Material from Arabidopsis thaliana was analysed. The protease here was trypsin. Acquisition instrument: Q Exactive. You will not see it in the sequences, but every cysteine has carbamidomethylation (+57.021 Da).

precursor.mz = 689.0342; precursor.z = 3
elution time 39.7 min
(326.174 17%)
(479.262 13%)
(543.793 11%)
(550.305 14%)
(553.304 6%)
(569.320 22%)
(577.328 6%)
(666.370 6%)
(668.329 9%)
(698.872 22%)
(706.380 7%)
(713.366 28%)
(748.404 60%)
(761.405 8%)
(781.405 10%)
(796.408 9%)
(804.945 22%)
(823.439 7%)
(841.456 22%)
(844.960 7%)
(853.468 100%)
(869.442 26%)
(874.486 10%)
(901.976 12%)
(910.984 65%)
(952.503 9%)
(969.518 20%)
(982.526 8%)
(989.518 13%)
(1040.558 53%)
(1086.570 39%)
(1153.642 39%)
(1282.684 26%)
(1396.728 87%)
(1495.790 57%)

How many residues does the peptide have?
It has 18 residues.

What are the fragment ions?
326.174,IDP internal
479.262,y4
550.305,y5
553.304,PIVNE internal
569.320,y15^3+
577.328,y10^2+
698.872,y12^2+
713.366,y6
748.404,y13^2+
804.945,y14^2+
841.456,y7
844.960,y15-NH3^2+
853.468,y15^2+
901.976,y16-H2O^2+
910.984,y16^2+
952.503,y8-NH3
969.518,y8
1040.558,y9
1153.642,y10
1282.684,y11
1396.728,y12
1495.790,y13

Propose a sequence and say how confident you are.
MIDPIVNELAQKYAGQFK
Reliability: firm